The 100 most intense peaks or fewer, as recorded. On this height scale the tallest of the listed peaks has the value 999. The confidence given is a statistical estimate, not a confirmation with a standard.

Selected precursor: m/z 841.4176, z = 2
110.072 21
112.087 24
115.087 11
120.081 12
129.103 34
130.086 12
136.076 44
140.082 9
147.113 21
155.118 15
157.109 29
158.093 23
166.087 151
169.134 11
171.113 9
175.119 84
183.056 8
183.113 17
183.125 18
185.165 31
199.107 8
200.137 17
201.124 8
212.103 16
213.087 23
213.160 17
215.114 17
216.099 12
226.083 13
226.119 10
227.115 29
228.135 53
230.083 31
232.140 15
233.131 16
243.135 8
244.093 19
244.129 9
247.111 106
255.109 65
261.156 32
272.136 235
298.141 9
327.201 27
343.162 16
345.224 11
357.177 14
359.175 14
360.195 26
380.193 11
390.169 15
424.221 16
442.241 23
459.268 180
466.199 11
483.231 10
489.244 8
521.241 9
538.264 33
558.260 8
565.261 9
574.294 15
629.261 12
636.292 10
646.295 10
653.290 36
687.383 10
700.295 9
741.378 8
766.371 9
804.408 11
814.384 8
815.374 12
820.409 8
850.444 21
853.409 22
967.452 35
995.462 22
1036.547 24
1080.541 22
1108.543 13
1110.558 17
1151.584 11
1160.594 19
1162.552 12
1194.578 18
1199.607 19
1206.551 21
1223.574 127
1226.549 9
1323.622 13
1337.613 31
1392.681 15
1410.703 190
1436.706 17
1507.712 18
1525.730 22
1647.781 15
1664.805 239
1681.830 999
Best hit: RDPNYSVYLDNIGR
Conf.: very high, 99%
Next best: none found
PTMs: none
Monoisotopic mass: 1680.8220 Da
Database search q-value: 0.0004
Ion assignments: 112.087 is Imm-R-NH3, 136.076 is Imm-Y, 157.109 is y1-H2O, 158.093 is y1-NH3, 175.119 is y1, 215.114 is y2-NH3, 232.140 is y2, 255.109 is b2-NH3, 272.136 is b2, 343.162 is internal LDN, 345.224 is y3, 442.241 is y4-NH3, 459.268 is y4, 483.231 is b4, 574.294 is y5, 646.295 is b5, 687.383 is y6, 814.384 is b7-H2O, 815.374 is b7-NH3, 850.444 is y7, 995.462 is b8, 1036.547 is y9, 1080.541 is a9, 1108.543 is b9, 1199.607 is y10, 1206.551 is b10-NH3, 1223.574 is b10, 1337.613 is b11, 1392.681 is y12-H2O, 1410.703 is y12, 1507.712 is b13, 1525.730 is y13, 1681.830 is parent

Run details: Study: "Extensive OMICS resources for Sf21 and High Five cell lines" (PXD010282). The study's record names Spodoptera frugiperda and Trichoplusia ni. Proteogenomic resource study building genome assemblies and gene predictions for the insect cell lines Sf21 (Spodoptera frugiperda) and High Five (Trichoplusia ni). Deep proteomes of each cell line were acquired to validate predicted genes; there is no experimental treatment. Recorded for this sample: strain: Sf21; material: cells; extract: tryptic peptides, high pH reversed-phase prefractionated; method: MaxQuant Andromeda peak list, HCD FTMS. Digestion of the proteins employed trypsin. Multiply charged fragments may be listed at their singly charged m/z, since the data were charge-deconvoluted.